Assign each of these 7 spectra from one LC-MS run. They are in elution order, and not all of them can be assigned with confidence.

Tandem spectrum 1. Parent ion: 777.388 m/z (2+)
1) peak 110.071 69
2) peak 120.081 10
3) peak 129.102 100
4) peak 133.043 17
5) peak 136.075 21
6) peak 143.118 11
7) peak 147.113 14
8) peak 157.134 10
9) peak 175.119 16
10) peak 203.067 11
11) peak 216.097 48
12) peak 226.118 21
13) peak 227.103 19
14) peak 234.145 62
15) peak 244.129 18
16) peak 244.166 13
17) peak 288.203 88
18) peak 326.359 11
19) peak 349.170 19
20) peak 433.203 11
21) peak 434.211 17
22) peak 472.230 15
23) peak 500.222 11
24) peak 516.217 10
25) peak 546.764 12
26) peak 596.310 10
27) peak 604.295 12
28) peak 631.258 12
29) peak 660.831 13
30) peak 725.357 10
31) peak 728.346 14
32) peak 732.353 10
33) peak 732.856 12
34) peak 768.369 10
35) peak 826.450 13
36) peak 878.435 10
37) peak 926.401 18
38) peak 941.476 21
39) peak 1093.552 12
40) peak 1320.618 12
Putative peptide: TNFHLDHVQLDSK
Posterior probability: 99%
PTMs: none; Molecular formula: C68H104N20O22; Explained intensity: 57%; Cleavages seen: 10 of 12; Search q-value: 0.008; Residues the ladder does not order: T1-N2, V8-Q9
Fragment matches:
147.113 → y1
234.145 → y2
349.170 → y3
826.450 → y7
941.476 → y8
596.310 → y10 2+
216.097 → b2
500.222 → b4
728.346 → b6
433.203 → b7 2+
546.764 → b9 2+
1320.618 → b11
660.831 → b11 2+
129.102 → y1-H2O
472.230 → a4
768.369 → prec-H2O 2+
203.067 → DS internal
110.071 → Imm-H
120.081 → Imm-F

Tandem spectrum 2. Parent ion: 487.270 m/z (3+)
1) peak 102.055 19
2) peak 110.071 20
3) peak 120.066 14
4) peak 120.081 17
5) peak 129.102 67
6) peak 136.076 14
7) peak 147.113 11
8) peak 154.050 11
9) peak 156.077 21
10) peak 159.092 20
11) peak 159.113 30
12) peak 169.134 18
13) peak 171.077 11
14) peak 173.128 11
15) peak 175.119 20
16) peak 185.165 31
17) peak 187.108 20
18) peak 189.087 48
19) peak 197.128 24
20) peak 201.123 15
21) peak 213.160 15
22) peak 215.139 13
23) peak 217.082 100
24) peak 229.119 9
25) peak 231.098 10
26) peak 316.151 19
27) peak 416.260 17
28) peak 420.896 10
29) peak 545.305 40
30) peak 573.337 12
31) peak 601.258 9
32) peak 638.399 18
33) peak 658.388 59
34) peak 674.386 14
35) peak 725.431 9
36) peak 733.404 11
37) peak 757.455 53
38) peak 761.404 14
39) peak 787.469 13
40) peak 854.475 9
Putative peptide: none found

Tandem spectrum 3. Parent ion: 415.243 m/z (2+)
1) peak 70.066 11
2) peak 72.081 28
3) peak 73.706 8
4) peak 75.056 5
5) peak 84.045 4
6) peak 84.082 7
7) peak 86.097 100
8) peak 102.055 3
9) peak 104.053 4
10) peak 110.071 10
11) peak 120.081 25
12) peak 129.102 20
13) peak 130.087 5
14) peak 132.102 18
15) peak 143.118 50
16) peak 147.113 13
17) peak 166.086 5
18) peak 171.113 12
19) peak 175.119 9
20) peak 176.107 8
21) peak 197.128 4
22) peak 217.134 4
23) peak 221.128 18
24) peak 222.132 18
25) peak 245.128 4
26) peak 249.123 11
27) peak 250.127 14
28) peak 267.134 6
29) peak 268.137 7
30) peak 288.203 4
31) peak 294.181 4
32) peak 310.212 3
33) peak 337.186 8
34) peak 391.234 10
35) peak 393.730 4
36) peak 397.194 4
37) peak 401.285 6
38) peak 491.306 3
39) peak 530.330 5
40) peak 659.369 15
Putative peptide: VAEEILR
Posterior probability: 80%
Fragment matches:
175.119 → y1
288.203 → y2
401.285 → y3
530.330 → y4
659.369 → y5
171.113 → b2
143.118 → a2
72.081 → Imm-V
84.045 → Imm-E-H2O
86.097 → Imm-L/I
102.055 → Imm-E

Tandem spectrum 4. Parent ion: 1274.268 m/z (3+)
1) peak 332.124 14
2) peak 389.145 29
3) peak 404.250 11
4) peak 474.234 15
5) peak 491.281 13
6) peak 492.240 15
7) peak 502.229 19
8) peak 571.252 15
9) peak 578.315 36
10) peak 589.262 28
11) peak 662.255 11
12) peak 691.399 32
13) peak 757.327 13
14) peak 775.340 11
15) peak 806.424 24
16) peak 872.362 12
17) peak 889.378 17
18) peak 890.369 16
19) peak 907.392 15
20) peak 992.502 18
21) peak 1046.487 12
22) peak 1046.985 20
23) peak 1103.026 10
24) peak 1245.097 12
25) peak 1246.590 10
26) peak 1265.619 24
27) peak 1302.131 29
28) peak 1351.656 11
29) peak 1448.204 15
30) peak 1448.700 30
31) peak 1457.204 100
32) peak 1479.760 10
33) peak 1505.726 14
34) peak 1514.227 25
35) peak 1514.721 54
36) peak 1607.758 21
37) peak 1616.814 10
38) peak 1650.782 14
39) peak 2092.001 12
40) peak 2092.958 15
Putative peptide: unknown

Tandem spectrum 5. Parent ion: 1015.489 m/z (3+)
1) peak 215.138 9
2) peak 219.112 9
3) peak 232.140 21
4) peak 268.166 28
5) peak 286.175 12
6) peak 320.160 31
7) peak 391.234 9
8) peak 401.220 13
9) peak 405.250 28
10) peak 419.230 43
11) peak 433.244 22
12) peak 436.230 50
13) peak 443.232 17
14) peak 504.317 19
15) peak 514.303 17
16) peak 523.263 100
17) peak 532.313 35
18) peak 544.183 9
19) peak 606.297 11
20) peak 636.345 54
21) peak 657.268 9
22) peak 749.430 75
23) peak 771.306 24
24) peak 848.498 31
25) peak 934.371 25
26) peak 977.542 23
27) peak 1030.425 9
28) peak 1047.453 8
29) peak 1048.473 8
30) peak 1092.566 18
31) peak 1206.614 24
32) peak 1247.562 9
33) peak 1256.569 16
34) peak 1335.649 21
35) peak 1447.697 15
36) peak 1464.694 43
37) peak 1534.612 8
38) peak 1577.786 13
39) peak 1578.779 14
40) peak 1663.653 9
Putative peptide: none found
A peptide near this m/z would explain some peaks: ITAFVPNDGC(+57.02)LNYIEENDEVLISGFGR, charge 3, m/z 1014.82; its peaks: b2 215.138, y2 232.140, b3 286.175, b4 433.244, y4 436.230, y5 523.263, b5 532.313, y6 636.345, y7 749.430, y8 848.498, y9 977.542, y10 1092.566, y11 1206.614, y12 1335.649, y13 1464.694, y14 1577.786

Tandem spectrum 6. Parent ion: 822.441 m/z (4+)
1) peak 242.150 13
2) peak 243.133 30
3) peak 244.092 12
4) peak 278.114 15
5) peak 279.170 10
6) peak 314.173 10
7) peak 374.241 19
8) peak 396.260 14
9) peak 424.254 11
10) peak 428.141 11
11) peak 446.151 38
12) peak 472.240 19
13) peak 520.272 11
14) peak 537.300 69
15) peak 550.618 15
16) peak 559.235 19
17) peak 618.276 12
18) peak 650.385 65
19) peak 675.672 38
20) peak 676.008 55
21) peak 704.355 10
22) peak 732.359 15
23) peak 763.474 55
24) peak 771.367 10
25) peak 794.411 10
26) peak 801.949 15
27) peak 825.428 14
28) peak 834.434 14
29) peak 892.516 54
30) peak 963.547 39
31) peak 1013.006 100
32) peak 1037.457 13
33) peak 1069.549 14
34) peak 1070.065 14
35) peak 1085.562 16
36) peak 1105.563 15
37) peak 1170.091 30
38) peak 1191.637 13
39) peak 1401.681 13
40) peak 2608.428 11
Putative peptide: SVPGVGLISPPPHHDIYSIEDLAELIYNLK
Posterior probability: 60%
Fragment matches:
374.241 → y3
537.300 → y4
650.385 → y5
763.474 → y6
892.516 → y7
963.547 → y8
520.272 → y4-NH3
314.173 → LAE internal
424.254 → PGVGL internal

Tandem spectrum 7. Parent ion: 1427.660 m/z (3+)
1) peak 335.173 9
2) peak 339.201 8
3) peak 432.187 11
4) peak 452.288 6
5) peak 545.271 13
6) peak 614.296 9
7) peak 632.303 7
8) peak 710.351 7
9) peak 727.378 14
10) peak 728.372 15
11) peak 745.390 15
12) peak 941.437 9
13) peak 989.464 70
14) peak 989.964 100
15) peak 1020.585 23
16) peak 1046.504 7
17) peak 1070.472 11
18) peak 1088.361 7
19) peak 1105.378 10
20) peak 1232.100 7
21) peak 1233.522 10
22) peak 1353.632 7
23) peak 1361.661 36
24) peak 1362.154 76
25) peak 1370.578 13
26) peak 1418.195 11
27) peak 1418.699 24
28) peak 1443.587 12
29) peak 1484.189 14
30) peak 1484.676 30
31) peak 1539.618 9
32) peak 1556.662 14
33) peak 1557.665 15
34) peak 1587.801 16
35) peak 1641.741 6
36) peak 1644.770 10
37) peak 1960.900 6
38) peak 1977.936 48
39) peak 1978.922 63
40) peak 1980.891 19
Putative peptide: no peptide assigned

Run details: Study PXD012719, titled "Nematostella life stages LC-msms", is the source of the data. The material is from Nematostella vectensis. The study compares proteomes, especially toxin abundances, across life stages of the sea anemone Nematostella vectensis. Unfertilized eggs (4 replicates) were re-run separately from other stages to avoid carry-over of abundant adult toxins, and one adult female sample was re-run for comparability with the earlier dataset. For digestion, trypsin was used. Note that the data were acquired on Q Exactive with HCD fragmentation.